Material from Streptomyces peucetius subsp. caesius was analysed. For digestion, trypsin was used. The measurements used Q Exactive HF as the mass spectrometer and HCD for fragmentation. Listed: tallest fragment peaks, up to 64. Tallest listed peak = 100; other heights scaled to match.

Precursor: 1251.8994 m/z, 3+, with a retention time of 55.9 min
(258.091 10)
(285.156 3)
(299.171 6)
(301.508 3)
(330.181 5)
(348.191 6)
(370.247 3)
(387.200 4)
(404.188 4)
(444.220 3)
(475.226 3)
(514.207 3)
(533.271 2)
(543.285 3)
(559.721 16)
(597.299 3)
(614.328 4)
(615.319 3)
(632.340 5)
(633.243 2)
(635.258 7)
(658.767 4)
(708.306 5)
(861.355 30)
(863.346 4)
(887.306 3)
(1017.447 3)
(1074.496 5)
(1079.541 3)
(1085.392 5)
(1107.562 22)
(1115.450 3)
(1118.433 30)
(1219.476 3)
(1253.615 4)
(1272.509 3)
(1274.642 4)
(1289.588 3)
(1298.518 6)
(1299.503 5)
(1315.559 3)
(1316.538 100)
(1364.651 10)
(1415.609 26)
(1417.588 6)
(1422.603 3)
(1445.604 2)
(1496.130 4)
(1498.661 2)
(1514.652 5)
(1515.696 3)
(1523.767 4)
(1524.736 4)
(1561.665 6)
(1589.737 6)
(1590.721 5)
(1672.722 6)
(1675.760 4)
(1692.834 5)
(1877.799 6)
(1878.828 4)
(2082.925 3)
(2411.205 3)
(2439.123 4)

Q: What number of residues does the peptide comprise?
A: Number of residues: 34.

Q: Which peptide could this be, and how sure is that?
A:
#1 SFLGQVMTSRPC(+57.02)PQC(+57.02)QGFGTVVPTPC(+57.02)PEC(+57.02)AGDGR (99%)

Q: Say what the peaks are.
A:
258.091: int(PC(+57.02))
285.156: int(GQV)
299.171: int(LGQ)
330.181: b3-H2O+
348.191: b3+
387.200: b4-H2O+
404.188: y4+
475.226: y5+
514.207: int(PQC(+57.02)Q)
533.271: b5+
559.721: y10++
614.328: b6-H2O+
615.319: b6-NH3+
632.340: b6+
635.258: y6+
658.767: y12++
708.306: y13++
861.355: y8+
1107.562: b10+
1118.433: y10+
1219.476: y11+
1298.518: y12-H2O+
1299.503: y12-NH3+
1315.559: y24-NH3++
1316.538: y12+
1364.651: b12+
1415.609: y13+
1445.604: y26++
1496.130: y27++
1514.652: y14+
1561.665: y28++
1589.737: b14+
1672.722: y16+
1675.760: b30++

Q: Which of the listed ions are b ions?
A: b3, b5, b6, b10, b12, b14 and b30.